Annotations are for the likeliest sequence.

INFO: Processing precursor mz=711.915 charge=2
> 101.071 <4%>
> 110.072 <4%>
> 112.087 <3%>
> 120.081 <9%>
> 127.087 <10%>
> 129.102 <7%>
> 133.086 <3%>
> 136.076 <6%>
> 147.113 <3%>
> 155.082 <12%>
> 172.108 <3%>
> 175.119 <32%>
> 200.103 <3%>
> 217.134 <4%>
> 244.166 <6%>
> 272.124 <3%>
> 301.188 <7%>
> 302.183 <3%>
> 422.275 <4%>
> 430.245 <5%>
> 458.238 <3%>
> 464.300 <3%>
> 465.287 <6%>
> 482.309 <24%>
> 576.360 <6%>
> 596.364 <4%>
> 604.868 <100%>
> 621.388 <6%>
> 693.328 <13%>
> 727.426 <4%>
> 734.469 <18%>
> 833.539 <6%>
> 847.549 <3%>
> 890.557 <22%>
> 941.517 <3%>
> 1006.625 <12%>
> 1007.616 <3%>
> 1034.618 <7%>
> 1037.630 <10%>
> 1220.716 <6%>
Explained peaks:
y1+	175.119
y4+	482.309
y10++	576.360
y11++	604.868
b3+	272.124
b9+	941.517
y4-H2O+	464.300
y4-NH3+	465.287
y5-NH3+	621.388
y6-NH3+	734.469
y7-NH3+	833.539
y8-NH3+	890.557
y9-NH3+	1037.630
int. GP-CO	127.087
int. GP	155.082
imm. R-NH3	112.087
imm. F	120.081
Top hit: VN(+0.98)GPFGVIRPPLR
Assignment confidence: 85%
Modified residues: deamidation on N2; Formula: C66H107N19O16; Matched intensity: 70%; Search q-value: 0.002; Neutral mass: 1421.815 Da; Stretches of unproven order: V1-N2, P4-R9, P10-L12

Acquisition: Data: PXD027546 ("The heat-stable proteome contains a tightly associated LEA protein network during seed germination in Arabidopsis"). Sample: Arabidopsis thaliana. Conditions of this sample: strain: Col-0; genotype: wild type; extract: heat-stable protein fraction. Proteins were proteolysed with trypsin. The instrument in this experiment was Q Exactive HF; ions were fragmented by HCD.